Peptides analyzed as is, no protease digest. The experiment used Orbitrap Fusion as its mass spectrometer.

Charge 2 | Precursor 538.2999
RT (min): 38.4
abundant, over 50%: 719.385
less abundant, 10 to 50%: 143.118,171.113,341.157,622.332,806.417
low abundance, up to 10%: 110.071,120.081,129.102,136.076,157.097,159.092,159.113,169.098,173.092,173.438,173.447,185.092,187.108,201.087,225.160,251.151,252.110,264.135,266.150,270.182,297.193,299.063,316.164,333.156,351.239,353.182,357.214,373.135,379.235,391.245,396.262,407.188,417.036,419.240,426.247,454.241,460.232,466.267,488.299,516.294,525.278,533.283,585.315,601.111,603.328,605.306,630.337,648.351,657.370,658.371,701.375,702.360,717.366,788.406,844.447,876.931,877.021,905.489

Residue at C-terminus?
A (alanine).

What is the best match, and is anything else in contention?
AVVSPPALHNA
P(correct): 99%

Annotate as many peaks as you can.
immonium H	110.07
a2	143.12
internal SP-CO	157.10
internal VS-CO	159.11
internal PA	169.10
b2	171.11
internal SP	185.09
internal VS	187.11
internal LH	251.15
internal HN	252.11
internal PPA	266.15
b3	270.18
y3	341.16
internal SPPA	353.18
b4	357.21
internal PPAL	379.24
internal PALH	419.24
y4	454.24
internal PPALH	516.29
y5	525.28
internal PALHN	533.28
y6-NH3	605.31
y6	622.33
internal PPALHN	630.34
y7-NH3	702.36
y7	719.39
y8-H2O	788.41
y8	806.42
y9	905.49

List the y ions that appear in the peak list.
y3, y4, y5, y6, y7, y8 and y9.

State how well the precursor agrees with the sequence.
The mass error is +2.8 ppm, as the calculated m/z is 538.2984.